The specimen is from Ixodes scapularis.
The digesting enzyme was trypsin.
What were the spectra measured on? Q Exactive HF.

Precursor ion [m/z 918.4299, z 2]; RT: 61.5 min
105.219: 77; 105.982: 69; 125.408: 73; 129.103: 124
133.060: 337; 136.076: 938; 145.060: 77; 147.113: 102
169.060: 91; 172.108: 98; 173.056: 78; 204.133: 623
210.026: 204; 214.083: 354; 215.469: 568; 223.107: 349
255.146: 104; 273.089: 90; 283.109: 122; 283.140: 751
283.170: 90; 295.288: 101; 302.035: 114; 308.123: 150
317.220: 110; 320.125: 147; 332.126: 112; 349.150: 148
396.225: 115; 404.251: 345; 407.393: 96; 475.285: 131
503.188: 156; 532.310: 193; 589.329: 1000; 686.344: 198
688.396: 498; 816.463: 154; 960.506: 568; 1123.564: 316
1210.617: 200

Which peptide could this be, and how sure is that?
GSSYGSSSYGSGAVGGASLGK
Certainty: 90%

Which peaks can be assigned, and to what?
147.113 -> y1 | 204.133 -> y2 | 317.220 -> y3 | 404.251 -> y4 | 475.285 -> y5 | 532.310 -> y6 | 589.329 -> y7 | 688.396 -> y8 | 816.463 -> y10 | 960.506 -> y12 | 1123.564 -> y13 | 1210.617 -> y14 | 145.060 -> b2 | 129.103 -> y1-H2O | 214.083 -> b3-H2O | 308.123 -> internal SYG | 136.076 -> imm Y